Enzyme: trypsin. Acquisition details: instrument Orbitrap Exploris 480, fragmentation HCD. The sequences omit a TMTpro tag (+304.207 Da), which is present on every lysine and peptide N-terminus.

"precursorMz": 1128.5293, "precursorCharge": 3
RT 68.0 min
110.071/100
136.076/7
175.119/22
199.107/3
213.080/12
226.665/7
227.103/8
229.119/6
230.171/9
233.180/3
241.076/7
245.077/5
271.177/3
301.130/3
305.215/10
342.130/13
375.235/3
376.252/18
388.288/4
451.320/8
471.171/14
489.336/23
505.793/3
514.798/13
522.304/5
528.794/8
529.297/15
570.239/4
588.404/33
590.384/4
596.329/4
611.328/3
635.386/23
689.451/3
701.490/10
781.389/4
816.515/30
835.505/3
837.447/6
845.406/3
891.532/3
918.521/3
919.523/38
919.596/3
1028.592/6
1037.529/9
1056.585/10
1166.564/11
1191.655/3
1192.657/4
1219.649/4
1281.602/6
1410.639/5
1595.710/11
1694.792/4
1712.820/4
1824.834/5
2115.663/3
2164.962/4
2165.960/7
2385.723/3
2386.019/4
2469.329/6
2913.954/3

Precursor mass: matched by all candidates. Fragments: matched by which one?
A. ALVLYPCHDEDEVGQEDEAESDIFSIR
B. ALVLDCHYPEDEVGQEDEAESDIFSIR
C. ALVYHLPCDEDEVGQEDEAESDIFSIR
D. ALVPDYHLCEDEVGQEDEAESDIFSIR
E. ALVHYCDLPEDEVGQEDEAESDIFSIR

B
In terms of matched b and y ions, the counts are 16 for A, 22 for B, 15 for C, 15 for D and 17 for E.

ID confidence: 0.99
Peaks accounted for: immonium H (110.071), b6 (919.523), b3 (588.404), b5 (816.515), b2 (489.336), y5 (635.386), y1 (175.119), b1 (376.252), int(PEDE) (471.171), int(PED) (342.130), int(CH-CO) (213.080), y10 (1166.564), y14 (1595.710), whole tag (305.215), b4 (701.490), b7 (1056.585), y9 (1037.529), b7++ (528.794), int(PE) (227.103), int(CH) (241.076), immonium Y (136.076), y19 13C (2165.960), int(LD) (229.119), y11 (1281.602), a7 (1028.592), y7 (837.447), y12 (1410.639), y4 (522.304), int(ED) (245.077), int(PEDEV) (570.239), y19 (2164.962), a8 13C (1192.657), b8 (1219.649), y15 (1694.792), int(PE-CO) (199.107), a6 (891.532), a8 (1191.655), b12++ (845.406), int(HY) (301.130), y2-NH3 (271.177), y3 (375.235)